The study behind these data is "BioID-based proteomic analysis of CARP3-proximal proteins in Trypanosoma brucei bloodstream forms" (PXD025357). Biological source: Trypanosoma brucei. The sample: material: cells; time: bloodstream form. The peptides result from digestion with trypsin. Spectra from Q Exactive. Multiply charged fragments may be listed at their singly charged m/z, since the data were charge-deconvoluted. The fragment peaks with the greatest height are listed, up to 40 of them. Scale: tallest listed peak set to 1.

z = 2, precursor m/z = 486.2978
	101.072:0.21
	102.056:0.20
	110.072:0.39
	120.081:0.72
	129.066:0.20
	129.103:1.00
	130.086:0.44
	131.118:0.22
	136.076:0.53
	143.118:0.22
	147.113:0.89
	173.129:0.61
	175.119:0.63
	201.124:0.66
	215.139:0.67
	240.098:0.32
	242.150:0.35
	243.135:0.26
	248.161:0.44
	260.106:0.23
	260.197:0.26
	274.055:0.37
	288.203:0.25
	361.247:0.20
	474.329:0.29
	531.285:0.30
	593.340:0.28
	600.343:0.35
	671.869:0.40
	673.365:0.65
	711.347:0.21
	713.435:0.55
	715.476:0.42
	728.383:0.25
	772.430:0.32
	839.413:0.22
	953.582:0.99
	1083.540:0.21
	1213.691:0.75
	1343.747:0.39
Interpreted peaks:
- 101.072: a1+
- 129.103: y1-H2O+
- 130.086: y1-NH3+
- 147.113: y1+
- 240.098: b2-NH3+
- 248.161: y2+
- 361.247: y3+
- 474.329: y4+
- 593.340: b5-H2O+
- 715.476: y6+
Top candidate: QQLQLLTK [firm]
Monoisotopic mass: 970.5811 Da; Precursor mass error: -0.1 ppm; Share of listed intensity explained: 27%; Backbone bonds with an ion: 5 of 7; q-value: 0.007; Taxon: Trypanosoma brucei; Neutral mass: 970.581 Da